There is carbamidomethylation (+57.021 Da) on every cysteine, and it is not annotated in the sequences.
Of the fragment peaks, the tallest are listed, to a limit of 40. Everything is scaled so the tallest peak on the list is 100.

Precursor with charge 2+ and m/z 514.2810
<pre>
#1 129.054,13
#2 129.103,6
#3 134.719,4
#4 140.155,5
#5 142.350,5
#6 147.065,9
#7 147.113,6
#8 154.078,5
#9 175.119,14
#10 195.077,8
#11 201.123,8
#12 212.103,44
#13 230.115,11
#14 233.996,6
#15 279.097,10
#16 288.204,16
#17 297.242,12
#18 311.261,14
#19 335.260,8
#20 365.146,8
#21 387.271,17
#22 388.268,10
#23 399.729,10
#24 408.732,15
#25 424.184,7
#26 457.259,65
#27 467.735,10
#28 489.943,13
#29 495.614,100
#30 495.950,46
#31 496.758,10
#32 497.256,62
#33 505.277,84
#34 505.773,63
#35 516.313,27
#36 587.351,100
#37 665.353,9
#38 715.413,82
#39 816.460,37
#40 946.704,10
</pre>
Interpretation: NPTQAEVLR, probability 99%
Modifications: none
Monoisotopic mass: 1026.5458 Da
Backbone bonds with an ion: 8 of 8
Protein match: Myosin light chain 3 (MYL3, P08590)
Location: 86-94
Organism: Homo sapiens
Measured neutral mass: 1026.547 Da
Order taken from the database: none
Annotation: y1 at 175.119; y2 at 288.204; y3 at 387.271; y4 at 516.313; y5 at 587.351; y6 at 715.413; y7 at 816.460; y7^2+ at 408.732; y8^2+ at 457.259; b2 at 212.103; y7-18^2+ at 399.729; b2-17 at 195.077; b4-17 at 424.184; prec-18^2+ at 505.277; int(TQ) at 230.115

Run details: The sample comes from Homo sapiens. MS2 fragmentation method: HCD.